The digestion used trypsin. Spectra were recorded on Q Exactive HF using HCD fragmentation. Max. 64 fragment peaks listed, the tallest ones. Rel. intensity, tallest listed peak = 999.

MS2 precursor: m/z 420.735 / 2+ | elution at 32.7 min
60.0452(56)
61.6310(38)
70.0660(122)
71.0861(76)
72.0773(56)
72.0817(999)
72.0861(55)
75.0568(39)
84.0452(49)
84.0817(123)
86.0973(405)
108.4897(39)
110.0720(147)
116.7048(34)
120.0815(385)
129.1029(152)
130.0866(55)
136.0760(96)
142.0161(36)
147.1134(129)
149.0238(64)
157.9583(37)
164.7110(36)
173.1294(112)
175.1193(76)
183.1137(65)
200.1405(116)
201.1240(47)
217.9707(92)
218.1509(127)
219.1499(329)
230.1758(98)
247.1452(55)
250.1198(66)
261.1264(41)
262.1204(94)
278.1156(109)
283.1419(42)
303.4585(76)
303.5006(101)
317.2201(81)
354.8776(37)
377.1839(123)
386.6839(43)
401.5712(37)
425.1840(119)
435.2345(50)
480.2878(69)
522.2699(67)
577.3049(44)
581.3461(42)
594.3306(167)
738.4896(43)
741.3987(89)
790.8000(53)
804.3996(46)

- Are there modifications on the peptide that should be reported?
  None.

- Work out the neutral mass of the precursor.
  839.455 Da, calculated as (m/z − 1.00728) × 2.

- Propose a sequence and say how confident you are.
  VFNYVAK (very strong)

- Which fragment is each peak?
  imm. V = 72.0817; imm. K-NH3 = 84.0817; imm. F = 120.0815; y1-H2O = 129.1029; y1-NH3 = 130.0866; imm. Y = 136.0760; y1 = 147.1134; y2-H2O = 200.1405; y2-NH3 = 201.1240; y2 = 218.1509; a2 = 219.1499; b2 = 247.1452; internal NY-CO = 250.1198; internal FN = 262.1204; internal NY = 278.1156; y3 = 317.2201; internal NYV = 377.1839; internal FNY = 425.1840; y4 = 480.2878; y5-NH3 = 577.3049; y5 = 594.3306; y6 = 741.3987